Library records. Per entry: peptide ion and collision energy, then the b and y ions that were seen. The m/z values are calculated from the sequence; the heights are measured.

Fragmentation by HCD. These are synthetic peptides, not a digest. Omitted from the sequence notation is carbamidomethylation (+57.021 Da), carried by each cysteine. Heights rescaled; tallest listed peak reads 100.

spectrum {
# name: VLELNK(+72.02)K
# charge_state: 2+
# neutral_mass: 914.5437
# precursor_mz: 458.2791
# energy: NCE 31
|mz|Height|assignment|
|:-:|:-:|:-:|
|147.113|4|y(1)|
|213.160|46|b(2)|
|287.682|1|y(4)++|
|342.202|7|b(3)|
|347.229|18|y(2)|
|352.203|1|y(5)++|
|385.226|1|b(6)++|
|408.745|6|y(6)++|
|455.286|1|b(4)|
|461.272|21|y(3)|
|569.329|1|b(5)|
|574.356|38|y(4)|
|703.398|100|y(5)|
|816.483|34|y(6)|
}

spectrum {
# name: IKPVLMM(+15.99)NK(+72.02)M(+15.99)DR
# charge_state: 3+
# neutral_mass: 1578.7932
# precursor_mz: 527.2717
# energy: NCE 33
|mz|Height|assignment|
|:-:|:-:|:-:|
|175.119|71|y(1)|
|242.186|53|b(2)|
|290.146|42|y(2)|
|319.152|8|y(4)++|
|376.174|5|y(5)++|
|437.181|100|y(3)|
|438.307|22|b(4)|
|449.691|26|y(6)++|
|515.212|23|y(7)++|
|551.392|16|b(5)|
|571.754|18|y(8)++|
|572.317|6|b(9)++|
|621.288|20|y(9)++|
|637.297|42|y(4)|
|669.814|67|y(10)++|
|682.432|12|b(6)|
|703.348|6|b(11)++|
|733.862|19|y(11)++|
|751.340|97|y(5)|
|898.376|75|y(6)|
|943.510|4|b(8)|
|1029.416|67|y(7)|
|1142.500|73|y(8)|
|1241.569|14|y(9)|
}

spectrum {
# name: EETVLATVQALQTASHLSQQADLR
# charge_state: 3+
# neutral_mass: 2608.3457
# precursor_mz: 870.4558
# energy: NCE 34
|mz|Height|assignment|
|:-:|:-:|:-:|
|175.119|23|y(1)|
|259.092|36|b(2)|
|288.203|100|y(2)|
|360.140|39|b(3)|
|403.230|9|y(3)|
|459.209|13|b(4)|
|474.267|7|y(4)|
|534.283|6|y(9)++|
|572.293|3|b(5)|
|602.326|11|y(5)|
|663.842|7|y(12)++|
|727.871|6|y(13)++|
|730.384|12|y(6)|
|784.413|14|y(14)++|
|817.416|51|y(7)|
|819.932|24|y(15)++|
|883.961|22|y(16)++|
|930.500|38|y(8)|
|933.495|21|y(17)++|
|984.019|31|y(18)++|
|1019.537|42|y(19)++|
|1067.559|45|y(9)|
|1068.550|23|b(20)++|
|1076.079|24|y(20)++|
|1125.614|8|y(21)++|
|1154.591|59|y(10)|
|1176.138|3|y(22)++|
|1225.628|41|y(11)|
|1326.676|57|y(12)|
|1454.735|50|y(13)|
|1567.819|27|y(14)|
|1638.856|22|y(15)|
|1679.860|4|b(16)|
|1766.914|9|y(16)|
}

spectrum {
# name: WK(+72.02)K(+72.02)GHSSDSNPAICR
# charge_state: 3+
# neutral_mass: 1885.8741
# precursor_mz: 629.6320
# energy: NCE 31
|mz|Height|assignment|
|:-:|:-:|:-:|
|175.119|100|y(1)|
|224.620|3|y(3)++|
|365.687|10|y(6)++|
|387.203|19|b(2)|
|391.203|12|b(5)++|
|434.719|6|b(6)++|
|466.716|3|y(8)++|
|478.235|10|b(7)++|
|510.232|5|y(9)++|
|535.749|1|b(8)++|
|553.748|6|y(10)++|
|579.265|7|b(9)++|
|587.319|7|b(3)|
|636.286|3|b(10)++|
|720.331|1|b(12)++|
|817.398|1|y(7)|
|1019.457|2|y(9)|
|1070.490|4|b(8)|
|1157.522|2|b(9)|
|1271.565|6|b(10)|
|1300.570|6|y(12)|
}

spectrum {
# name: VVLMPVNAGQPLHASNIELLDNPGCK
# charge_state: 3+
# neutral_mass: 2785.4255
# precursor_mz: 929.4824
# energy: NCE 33
|mz|Height|assignment|
|:-:|:-:|:-:|
|147.113|4|y(1)|
|199.144|100|b(2)|
|231.112|2|y(4)++|
|307.143|12|y(2)|
|312.228|72|b(3)|
|364.165|4|y(3)|
|461.218|48|y(4)|
|575.261|25|y(5)|
|690.288|10|y(6)|
|715.851|3|y(13)++|
|784.380|5|y(14)++|
|803.372|8|y(7)|
|889.449|12|y(16)++|
|916.456|10|y(8)|
|981.989|3|y(18)++|
|1017.507|7|y(19)++|
|1045.498|9|y(9)|
|1074.529|12|y(20)++|
|1124.063|5|y(21)++|
|1172.589|29|y(22)++|
|1238.110|5|y(23)++|
|1272.625|4|y(11)|
|1294.652|2|y(24)++|
|1359.657|10|y(12)|
|1430.694|15|y(13)|
|1567.753|8|y(14)|
|1777.890|12|y(16)|
}

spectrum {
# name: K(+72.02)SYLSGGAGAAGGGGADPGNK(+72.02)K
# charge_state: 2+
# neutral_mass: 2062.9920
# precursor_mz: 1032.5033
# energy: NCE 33
|mz|Height|assignment|
|:-:|:-:|:-:|
|147.113|2|y(1)|
|288.155|12|b(2)|
|347.229|7|y(2)|
|451.219|28|b(3)|
|461.272|3|y(3)|
|518.293|3|y(4)|
|564.303|3|b(4)|
|615.346|100|y(5)|
|730.373|2|y(6)|
|801.410|2|y(7)|
|915.453|3|y(9)|
|964.473|2|b(10)|
|972.474|4|y(10)|
|1029.496|11|y(11)|
|1100.533|6|y(12)|
|1228.592|8|y(14)|
|1299.629|2|y(15)|
|1356.650|3|y(16)|
|1413.672|4|y(17)|
|1500.704|7|y(18)|
}

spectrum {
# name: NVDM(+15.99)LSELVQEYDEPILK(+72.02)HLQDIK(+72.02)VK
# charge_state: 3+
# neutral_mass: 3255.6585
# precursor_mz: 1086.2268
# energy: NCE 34
|mz|Height|assignment|
|:-:|:-:|:-:|
|147.113|45|y(1)|
|214.119|57|b(2)|
|246.181|33|y(2)|
|329.146|62|b(3)|
|446.297|50|y(3)|
|476.181|59|b(4)|
|559.381|36|y(4)|
|589.265|27|b(5)|
|674.408|26|y(5)|
|788.477|27|y(12)++|
|802.467|13|y(6)|
|852.998|14|y(13)++|
|915.551|44|y(7)|
|918.424|21|b(8)|
|1052.610|100|y(8)|
|1056.565|24|y(16)++|
|1120.594|19|y(17)++|
|1170.128|16|y(18)++|
|1252.726|37|y(9)|
|1365.810|26|y(10)|
|1575.947|73|y(12)|
|1704.990|16|y(13)|
}

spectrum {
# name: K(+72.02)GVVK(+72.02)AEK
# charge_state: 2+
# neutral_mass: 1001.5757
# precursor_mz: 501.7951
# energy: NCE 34
|mz|Height|assignment|
|:-:|:-:|:-:|
|147.113|17|y(1)|
|258.145|45|b(2)|
|276.155|10|y(2)|
|323.692|1|y(5)++|
|328.703|2|b(5)++|
|347.193|33|y(3)|
|357.213|59|b(3)|
|364.221|1|b(6)++|
|373.226|1|y(6)++|
|456.282|15|b(4)|
|547.309|46|y(4)|
|646.377|53|y(5)|
|656.398|2|b(5)|
|727.435|3|b(6)|
|745.445|37|y(6)|
|802.467|100|y(7)|
|856.477|2|b(7)|
}

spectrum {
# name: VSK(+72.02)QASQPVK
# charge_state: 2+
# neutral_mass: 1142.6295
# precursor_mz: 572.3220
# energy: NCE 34
|mz|Height|assignment|
|:-:|:-:|:-:|
|147.113|100|y(1)|
|187.108|8|b(2)|
|246.181|8|y(2)|
|343.234|42|y(3)|
|387.224|8|b(3)|
|479.272|10|y(8)++|
|522.788|7|y(9)++|
|558.325|12|y(5)|
|629.362|40|y(6)|
|673.352|6|b(6)|
|757.420|52|y(7)|
|957.536|17|y(8)|
|997.531|85|b(9)|
|1044.568|15|y(9)|
}

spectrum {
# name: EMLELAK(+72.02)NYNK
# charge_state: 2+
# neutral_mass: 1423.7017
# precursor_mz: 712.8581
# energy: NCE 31
|mz|Height|assignment|
|:-:|:-:|:-:|
|147.113|22|y(1)|
|261.090|97|b(2)|
|261.156|34|y(2)|
|374.174|27|b(3)|
|405.211|4|y(6)++|
|424.219|31|y(3)|
|461.753|11|y(7)++|
|503.217|17|b(4)|
|526.275|1|y(8)++|
|538.262|48|y(4)|
|582.817|1|y(9)++|
|616.301|3|b(5)|
|648.337|1|y(10)++|
|687.338|3|b(6)|
|738.378|68|y(5)|
|809.415|100|y(6)|
|887.454|2|b(7)|
|922.499|85|y(7)|
|1001.497|1|b(8)|
|1051.542|59|y(8)|
|1164.626|39|y(9)|
|1295.666|2|y(10)|
}

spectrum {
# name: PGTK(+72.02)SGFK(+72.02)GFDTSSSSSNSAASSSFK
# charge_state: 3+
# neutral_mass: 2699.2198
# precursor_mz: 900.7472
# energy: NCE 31
|mz|Height|assignment|
|:-:|:-:|:-:|
|147.113|31|y(1)|
|256.129|31|b(3)|
|294.181|18|y(2)|
|381.213|34|y(3)|
|449.717|10|y(9)++|
|456.245|87|b(4)|
|468.245|40|y(4)|
|474.245|20|b(8)++|
|502.756|9|b(9)++|
|543.277|29|b(5)|
|555.277|74|y(5)|
|576.290|36|b(10)++|
|600.299|31|b(6)|
|626.314|75|y(6)|
|697.352|37|y(7)|
|747.367|100|b(7)|
|771.360|18|b(14)++|
|784.384|84|y(8)|
|898.427|23|y(9)|
|947.483|53|b(8)|
|985.458|27|y(10)|
|1004.505|59|b(9)|
|1072.491|45|y(11)|
|1073.482|33|b(21)++|
|1151.573|36|b(10)|
|1159.523|76|y(12)|
|1160.514|41|b(23)++|
|1246.555|20|y(13)|
|1266.600|20|b(11)|
|1333.587|35|y(14)|
|1367.648|15|b(12)|
|1434.634|21|y(15)|
}

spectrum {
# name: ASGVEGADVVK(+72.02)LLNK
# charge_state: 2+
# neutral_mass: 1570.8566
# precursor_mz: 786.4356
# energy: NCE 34
|mz|Height|assignment|
|:-:|:-:|:-:|
|147.113|16|y(1)|
|159.076|14|b(2)|
|216.098|45|b(3)|
|261.156|50|y(2)|
|315.166|34|b(4)|
|374.240|48|y(3)|
|444.209|16|b(5)|
|487.324|58|y(4)|
|501.230|6|b(6)|
|543.277|10|b(11)++|
|572.267|6|b(7)|
|656.361|5|b(13)++|
|687.294|8|b(8)|
|687.440|72|y(5)|
|786.363|13|b(9)|
|786.508|52|y(6)|
|885.431|2|b(10)|
|885.577|30|y(7)|
|1000.604|48|y(8)|
|1071.641|22|y(9)|
|1085.547|3|b(11)|
|1128.662|100|y(10)|
|1257.705|84|y(11)|
|1356.773|3|y(12)|
|1413.795|4|y(13)|
}

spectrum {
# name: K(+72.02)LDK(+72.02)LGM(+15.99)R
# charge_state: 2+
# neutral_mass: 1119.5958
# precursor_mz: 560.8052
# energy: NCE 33
|mz|Height|assignment|
|:-:|:-:|:-:|
|175.119|28|y(1)|
|314.207|38|b(2)|
|315.179|30|b(4)++|
|322.154|4|y(2)|
|379.176|35|y(3)|
|429.234|32|b(3)|
|492.260|30|y(4)|
|629.350|4|b(4)|
|692.376|23|y(5)|
|742.435|3|b(5)|
|807.403|100|y(6)|
|920.487|33|y(7)|
}